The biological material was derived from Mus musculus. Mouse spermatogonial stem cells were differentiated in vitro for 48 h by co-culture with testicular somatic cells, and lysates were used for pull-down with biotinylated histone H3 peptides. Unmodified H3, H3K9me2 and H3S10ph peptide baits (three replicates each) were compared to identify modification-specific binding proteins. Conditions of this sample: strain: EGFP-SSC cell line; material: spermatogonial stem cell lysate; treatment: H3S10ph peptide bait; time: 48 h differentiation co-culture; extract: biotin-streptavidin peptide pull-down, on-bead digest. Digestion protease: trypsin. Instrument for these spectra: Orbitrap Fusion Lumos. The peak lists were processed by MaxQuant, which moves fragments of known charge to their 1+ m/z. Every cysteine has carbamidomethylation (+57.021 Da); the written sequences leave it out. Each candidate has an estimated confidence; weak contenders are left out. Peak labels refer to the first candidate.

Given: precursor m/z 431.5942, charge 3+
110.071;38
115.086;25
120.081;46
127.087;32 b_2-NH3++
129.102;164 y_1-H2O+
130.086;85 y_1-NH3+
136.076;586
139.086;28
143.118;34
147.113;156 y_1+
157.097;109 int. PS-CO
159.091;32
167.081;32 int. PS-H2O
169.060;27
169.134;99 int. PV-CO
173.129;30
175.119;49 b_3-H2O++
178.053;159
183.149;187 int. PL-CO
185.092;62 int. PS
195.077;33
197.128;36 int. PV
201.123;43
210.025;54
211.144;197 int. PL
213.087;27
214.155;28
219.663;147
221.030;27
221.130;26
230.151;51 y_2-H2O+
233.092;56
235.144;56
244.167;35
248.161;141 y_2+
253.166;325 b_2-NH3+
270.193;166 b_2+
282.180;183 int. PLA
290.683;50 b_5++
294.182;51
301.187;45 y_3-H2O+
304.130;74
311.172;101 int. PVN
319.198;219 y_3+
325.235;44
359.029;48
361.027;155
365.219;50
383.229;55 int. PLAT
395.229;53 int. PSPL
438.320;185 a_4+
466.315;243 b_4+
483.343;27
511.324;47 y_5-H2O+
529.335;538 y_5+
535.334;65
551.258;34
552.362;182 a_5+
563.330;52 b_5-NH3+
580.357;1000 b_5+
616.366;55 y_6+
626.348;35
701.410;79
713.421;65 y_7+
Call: LRPVNPSPLATK - 99%
Calculated monoisotopic mass: 1291.7612 Da | Error: -0.3 ppm | Cleavages seen: 8 of 11 | From protein: FMR1 autosomal homolog 2 (Fxr2, A0A991EKZ2) | Location: 197-208 | Neutral mass: 1291.761 Da | Residues whose order the peaks leave open: L1-R2, P3-V4, P8-L9